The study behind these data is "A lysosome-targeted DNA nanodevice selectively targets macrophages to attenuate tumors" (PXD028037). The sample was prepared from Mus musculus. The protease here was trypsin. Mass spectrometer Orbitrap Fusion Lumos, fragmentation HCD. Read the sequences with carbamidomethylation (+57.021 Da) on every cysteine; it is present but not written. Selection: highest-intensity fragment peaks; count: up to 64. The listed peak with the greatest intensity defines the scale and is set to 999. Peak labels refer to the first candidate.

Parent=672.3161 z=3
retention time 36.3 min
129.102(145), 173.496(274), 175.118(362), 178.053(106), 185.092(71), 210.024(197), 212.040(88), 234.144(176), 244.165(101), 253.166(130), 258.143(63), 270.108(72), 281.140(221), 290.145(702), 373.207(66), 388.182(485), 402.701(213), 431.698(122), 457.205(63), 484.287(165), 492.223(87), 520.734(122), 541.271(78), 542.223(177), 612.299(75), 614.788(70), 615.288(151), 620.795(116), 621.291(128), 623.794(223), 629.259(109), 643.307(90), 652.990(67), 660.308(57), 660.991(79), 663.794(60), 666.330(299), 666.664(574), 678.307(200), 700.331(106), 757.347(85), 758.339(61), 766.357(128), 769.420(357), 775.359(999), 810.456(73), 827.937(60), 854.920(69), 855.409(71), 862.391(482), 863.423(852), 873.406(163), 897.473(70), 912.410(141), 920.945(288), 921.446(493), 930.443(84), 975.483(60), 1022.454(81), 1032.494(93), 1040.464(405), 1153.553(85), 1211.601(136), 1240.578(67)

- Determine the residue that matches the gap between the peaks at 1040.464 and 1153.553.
  The difference is 113.089, which corresponds to leucine or isoleucine (L/I), residue mass 113.084.

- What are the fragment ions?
  * 234.144 = y2
* 621.291 = y6
* 678.307 = y7
* 775.359 = y8
* 862.391 = y9
* 431.698 = y9^2
* 975.483 = y10
* 1032.494 = y11
* 388.182 = b4
* 643.307 = b7
* 700.331 = b8
* 912.410 = b10
* 492.223 = b11^2
* 1040.464 = b12
* 520.734 = b12^2
* 1153.553 = b13
* 1240.578 = b14
* 620.795 = b14^2
* 129.102 = y1-H2O
* 660.308 = y7-H2O
* 757.347 = y8-H2O
* 758.339 = y8-NH3
* 1022.454 = b12-H2O
* 258.143 = internal GLS
* 270.108 = internal GDP
* 542.223 = internal PGSQGD

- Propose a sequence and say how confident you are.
  KSGDPSAGPDAGLSPGSQGDSK
Confidence: 99%

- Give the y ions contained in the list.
  y2, y6, y7, y8, y9, y10 and y11.

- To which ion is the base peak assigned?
  The ion y8 gives the peak at m/z 775.359; it corresponds to the last 8 residues (PGSQGDSK), charge 1+.